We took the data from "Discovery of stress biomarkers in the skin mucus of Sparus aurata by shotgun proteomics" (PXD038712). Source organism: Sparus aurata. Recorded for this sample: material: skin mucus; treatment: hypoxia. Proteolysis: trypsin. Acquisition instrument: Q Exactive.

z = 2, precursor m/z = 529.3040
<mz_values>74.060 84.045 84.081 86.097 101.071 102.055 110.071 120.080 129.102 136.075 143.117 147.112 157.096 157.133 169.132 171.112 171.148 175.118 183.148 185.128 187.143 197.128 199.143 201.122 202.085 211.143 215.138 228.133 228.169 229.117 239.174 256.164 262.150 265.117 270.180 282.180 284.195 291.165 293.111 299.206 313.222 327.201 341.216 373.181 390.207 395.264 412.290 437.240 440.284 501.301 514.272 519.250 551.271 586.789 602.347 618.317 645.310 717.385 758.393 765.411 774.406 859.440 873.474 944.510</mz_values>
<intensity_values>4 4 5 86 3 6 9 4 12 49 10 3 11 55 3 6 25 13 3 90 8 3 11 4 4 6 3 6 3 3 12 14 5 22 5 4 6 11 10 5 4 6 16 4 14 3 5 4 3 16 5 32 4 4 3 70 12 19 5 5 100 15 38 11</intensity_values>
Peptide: LAVGVVEQSR
Confidence in the match: 99%
Modifications: none
Elemental formula: C45H80N14O15
Precursor mass error: +0.7 ppm
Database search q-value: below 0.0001
Precursor neutral mass: 1056.593 Da
Residues whose order the peaks leave open: none
Peak annotations:
* 175.118 = y(1)
* 262.150 = y(2)
* 390.207 = y(3)
* 519.250 = y(4)
* 618.317 = y(5)
* 717.385 = y(6)
* 774.406 = y(7)
* 873.474 = y(8)
* 437.240 = y(8)^2+
* 944.510 = y(9)
* 185.128 = b(2)
* 284.195 = b(3)
* 341.216 = b(4)
* 440.284 = b(5)
* 373.181 = y(3)-17
* 157.133 = a(2)
* 313.222 = a(4)
* 412.290 = a(5)
* 129.102 = VG-28 internal
* 143.117 = AV-28 internal
* 157.096 = VG internal
* 171.112 = AV internal
* 171.148 = VV-28 internal
* 199.143 = VV internal
* 201.122 = VE-28 internal
* 228.133 = AVG internal
* 229.117 = VE internal
* 256.164 = VGV internal
* 327.201 = AVGV internal
* 84.045 = Imm-E-18
* 86.097 = Imm-L/I
* 101.071 = Imm-Q
* 102.055 = Imm-E
Probably co-isolated: YEYTPISGK/2 at m/z 529.26, with y(1) 147.112, y(3) 291.165, b(2) 293.111, y(5) 501.301, y(6) 602.347, y(7) 765.411